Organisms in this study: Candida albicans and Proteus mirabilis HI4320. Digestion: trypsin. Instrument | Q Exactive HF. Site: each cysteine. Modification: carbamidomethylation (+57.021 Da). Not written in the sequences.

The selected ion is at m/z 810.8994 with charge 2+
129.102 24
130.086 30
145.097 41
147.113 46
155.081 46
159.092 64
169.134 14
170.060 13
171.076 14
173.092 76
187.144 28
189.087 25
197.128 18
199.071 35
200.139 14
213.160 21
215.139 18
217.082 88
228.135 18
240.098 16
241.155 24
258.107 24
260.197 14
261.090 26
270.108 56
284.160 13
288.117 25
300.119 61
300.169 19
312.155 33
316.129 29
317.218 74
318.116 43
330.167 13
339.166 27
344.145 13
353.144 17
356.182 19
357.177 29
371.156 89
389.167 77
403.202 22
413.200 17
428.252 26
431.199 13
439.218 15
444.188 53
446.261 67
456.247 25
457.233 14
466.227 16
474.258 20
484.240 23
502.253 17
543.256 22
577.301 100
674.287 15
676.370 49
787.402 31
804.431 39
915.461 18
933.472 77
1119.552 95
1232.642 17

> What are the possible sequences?
ATDTLWEQVMEGIK
Match confidence: 99%

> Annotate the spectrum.
577.301 [y5], 1119.552 [y9], 371.156 [b4-H2O], 217.082 [int. TD], 933.472 [y8], 389.167 [b4], 173.092 [b2], 317.218 [y3], 446.261 [y4], 159.092 [imm W], 270.108 [b3-H2O], 444.188 [int. WEQ], 676.370 [y6], 155.081 [b2-H2O], 147.113 [y1], 145.097 [a2], 804.431 [y7], 199.071 [int. TD-H2O], 312.155 [int. DTL-H2O], 787.402 [y7-NH3], 130.086 [y1-NH3], 316.129 [int. WE], 357.177 [int. EQV], 187.144 [int. TL-CO], 339.166 [int. EQV-H2O], 261.090 [int. ME], 428.252 [y4-H2O], 189.087 [int. TD-CO], 288.117 [b3], 129.102 [y1-H2O], 258.107 [int. EQ], 484.240 [b5-H2O], 543.256 [int. WEQV], 474.258 [a5], 300.169 [int. LW], 197.128 [int. TL-H2O], 215.139 [int. TL], 228.135 [int. QV], 915.461 [y8-H2O], 1232.642 [y10], 502.253 [b5], 240.098 [int. EQ-H2O], 260.197 [y2], 200.139 [int. QV-CO], 330.167 [int. DTL], 431.199 [int. MEGI]

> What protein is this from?
Formate acetyltransferase (pflB, B4EV98, Proteus mirabilis), residues 50 to 63.

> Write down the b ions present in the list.
b2, b3, b4 and b5.